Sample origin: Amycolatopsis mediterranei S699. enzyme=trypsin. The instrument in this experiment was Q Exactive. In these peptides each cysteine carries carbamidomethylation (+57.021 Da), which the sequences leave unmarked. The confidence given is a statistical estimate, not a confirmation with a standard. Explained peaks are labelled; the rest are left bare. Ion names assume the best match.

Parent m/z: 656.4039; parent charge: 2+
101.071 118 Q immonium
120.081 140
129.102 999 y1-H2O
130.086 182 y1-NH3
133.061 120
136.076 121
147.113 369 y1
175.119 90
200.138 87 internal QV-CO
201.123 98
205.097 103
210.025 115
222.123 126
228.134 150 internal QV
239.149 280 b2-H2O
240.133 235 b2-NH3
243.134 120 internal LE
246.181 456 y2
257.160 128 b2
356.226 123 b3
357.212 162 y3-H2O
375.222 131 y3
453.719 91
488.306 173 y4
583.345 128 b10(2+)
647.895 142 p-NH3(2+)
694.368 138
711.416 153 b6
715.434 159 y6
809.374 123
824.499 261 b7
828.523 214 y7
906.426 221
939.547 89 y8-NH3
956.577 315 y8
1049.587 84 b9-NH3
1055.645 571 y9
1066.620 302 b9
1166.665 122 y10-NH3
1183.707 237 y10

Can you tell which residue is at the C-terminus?
Lysine, symbol K.

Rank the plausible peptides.
KQVQLNILEVK [very high]